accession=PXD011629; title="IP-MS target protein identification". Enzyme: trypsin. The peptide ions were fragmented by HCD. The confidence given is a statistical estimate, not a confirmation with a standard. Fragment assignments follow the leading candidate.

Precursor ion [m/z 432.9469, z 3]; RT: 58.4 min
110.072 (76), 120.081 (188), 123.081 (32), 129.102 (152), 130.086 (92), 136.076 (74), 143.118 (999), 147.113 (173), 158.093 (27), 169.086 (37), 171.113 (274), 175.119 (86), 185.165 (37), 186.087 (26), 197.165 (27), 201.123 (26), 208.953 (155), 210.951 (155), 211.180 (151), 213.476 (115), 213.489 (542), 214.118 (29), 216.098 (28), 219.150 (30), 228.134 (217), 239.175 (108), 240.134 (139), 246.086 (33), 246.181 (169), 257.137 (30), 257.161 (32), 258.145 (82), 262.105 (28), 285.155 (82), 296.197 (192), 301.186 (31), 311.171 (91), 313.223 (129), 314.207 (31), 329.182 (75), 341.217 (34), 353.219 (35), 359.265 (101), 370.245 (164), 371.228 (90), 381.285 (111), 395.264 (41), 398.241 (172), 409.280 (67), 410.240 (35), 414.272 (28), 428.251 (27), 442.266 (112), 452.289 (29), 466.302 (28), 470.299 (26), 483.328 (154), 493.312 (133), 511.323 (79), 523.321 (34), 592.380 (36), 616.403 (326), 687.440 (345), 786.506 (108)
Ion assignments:
| m/z | ion |
|---|---|
| 147.113 | y1 +K |
| 246.181 | y2 +V |
| 359.265 | y3 +L |
| 616.403 | y6 +GSL |
| 687.440 | y7 +A |
| 786.506 | y8 +V |
| 171.113 | b2 +GL |
| 228.134 | b3 +G |
| 341.217 | b4 +L |
| 398.241 | b5 +G |
| 511.323 | b6 +I |
| 129.102 | y1-H2O |
| 130.086 | y1-NH3 |
| 470.299 | y10-NH3++ |
| 493.312 | b6-H2O |
| 592.380 | b7-H2O |
| 143.118 | a2 |
| 313.223 | a4 |
| 370.245 | a5 |
| 483.328 | a6 |
| 201.123 | int(SL) |
| 216.098 | int(AGS) |
| 240.134 | int(GSL-H2O) |
| 258.145 | int(GSL) |
| 296.197 | int(SLL-H2O) |
| 314.207 | int(SLL) |
| 329.182 | int(AGSL) |
| 371.228 | int(GSLL) |
Plausible peptides:
1. GLGLGIVAGSLLVK - 0.99
Mods: none; Calculated monoisotopic mass: 1295.8177 Da; Mass error: +0.9 ppm; Matched intensity: 62%; Bond coverage: 10 of 13; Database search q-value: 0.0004; From protein: Mannose-P-dolichol utilization defect 1 protein (MPDU1, O75352); Organism: Homo sapiens; Measured neutral mass: 1295.819 Da; Order not fixed by the main ion series: G1-L2, G9-L11